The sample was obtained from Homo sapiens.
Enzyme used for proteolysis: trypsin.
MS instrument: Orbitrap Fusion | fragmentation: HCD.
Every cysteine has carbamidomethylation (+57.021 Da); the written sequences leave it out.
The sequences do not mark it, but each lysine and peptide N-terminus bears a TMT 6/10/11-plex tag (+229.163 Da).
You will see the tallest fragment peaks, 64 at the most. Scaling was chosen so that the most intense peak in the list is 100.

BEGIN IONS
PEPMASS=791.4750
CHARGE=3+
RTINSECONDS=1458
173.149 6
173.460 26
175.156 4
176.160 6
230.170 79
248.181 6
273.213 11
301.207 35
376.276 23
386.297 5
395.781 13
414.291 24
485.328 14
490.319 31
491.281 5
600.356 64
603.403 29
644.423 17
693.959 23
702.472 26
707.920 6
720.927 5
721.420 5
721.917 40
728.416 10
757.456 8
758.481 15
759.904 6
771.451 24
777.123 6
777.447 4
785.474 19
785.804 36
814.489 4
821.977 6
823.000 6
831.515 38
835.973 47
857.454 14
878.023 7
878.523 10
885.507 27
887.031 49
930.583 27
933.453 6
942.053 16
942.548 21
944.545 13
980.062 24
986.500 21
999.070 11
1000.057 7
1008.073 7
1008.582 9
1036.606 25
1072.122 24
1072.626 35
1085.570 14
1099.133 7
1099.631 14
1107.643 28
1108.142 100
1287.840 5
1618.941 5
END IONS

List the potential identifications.
#1 AIADQEEVKVEVINK (99%)

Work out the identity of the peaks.
  230.170 whole tag
  273.213 a1
  301.207 b1
  376.276 y1
  386.297 a2
  414.291 b2
  485.328 b3
  490.319 y2
  600.356 b4
  603.403 y3
  644.423 y7^2+
  693.959 y8^2+
  702.472 y4
  721.917 b9^2+
  728.416 b5
  758.481 y9^2+
  771.451 b10^2+
  785.474 precursor-18^3+
  785.804 precursor-17^3+
  814.489 y5-17
  823.000 y10^2+
  831.515 y5
  835.973 b11^2+
  857.454 b6
  878.023 y11-18^2+
  878.523 y11-17^2+
  885.507 b12^2+
  887.031 y11^2+
  930.583 y6
  942.053 b13^2+
  942.548 b13^2+ isotope
  944.545 y12^2+
  980.062 y13^2+
  986.500 b7
  999.070 b14^2+
  1036.606 y14^2+
  1085.570 b8
  1287.840 y7

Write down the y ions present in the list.
y1, y2, y3, y4, y5, y6, y7, y8, y9, y10, y11, y12, y13 and y14.

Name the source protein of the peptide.
Dynein axonemal heavy chain 17 (DNAH17, Q9UFH2), residues 3099 to 3113.

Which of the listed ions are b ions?
b1, b2, b3, b4, b5, b6, b7, b8, b9, b10, b11, b12, b13 and b14.

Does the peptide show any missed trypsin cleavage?
The number of missed sites is 1: after K9.